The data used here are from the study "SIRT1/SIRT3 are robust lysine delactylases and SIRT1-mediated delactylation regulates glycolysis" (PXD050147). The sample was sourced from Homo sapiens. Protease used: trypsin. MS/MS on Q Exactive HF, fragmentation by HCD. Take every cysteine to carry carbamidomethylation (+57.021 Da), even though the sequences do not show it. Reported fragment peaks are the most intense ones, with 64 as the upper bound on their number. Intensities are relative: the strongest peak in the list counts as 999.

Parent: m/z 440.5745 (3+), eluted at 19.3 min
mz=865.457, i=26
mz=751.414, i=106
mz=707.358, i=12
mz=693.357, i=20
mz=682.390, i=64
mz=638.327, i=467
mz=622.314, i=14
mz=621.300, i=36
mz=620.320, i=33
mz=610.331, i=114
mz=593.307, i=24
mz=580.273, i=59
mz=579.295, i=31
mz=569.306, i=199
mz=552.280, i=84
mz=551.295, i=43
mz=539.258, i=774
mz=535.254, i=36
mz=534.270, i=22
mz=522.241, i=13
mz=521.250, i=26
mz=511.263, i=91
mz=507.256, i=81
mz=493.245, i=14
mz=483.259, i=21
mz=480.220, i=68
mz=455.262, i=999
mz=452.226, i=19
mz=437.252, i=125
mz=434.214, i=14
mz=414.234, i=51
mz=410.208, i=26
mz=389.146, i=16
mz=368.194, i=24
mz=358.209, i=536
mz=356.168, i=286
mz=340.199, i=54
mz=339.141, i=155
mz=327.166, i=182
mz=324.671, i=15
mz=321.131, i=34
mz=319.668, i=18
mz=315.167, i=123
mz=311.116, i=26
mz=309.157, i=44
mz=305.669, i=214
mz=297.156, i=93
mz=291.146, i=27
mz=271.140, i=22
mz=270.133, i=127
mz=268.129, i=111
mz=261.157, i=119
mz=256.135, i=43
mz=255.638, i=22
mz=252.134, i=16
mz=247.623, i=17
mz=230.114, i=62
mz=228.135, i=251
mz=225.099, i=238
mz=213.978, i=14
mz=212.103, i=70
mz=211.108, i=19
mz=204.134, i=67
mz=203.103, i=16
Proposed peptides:
#1 SHNK[Lactyl]VLNPPGGK [0.75]
Precursor neutral mass: 1318.702 Da
Fragment matches: 204.134 [y2], 212.103 [internal NP], 225.099 [b2], 228.135 [y5^2], 252.134 [internal PPG], 261.157 [y3], 270.133 [b4^2], 309.157 [internal NPP], 315.167 [internal NK[Lactyl]], 319.668 [b5^2], 321.131 [b3-H2O], 339.141 [b3], 340.199 [y4-H2O], 358.209 [y4], 414.234 [internal NK[Lactyl]V], 452.226 [internal HNK[Lactyl]], 455.262 [y5], 511.263 [a4], 521.250 [b4-H2O], 539.258 [b4], 551.295 [internal HNK[Lactyl]V], 552.280 [y6-NH3], 569.306 [y6], 610.331 [a5], 620.320 [b5-H2O], 621.300 [b5-NH3], 638.327 [b5], 682.390 [y7], 751.414 [b6], 865.457 [b7]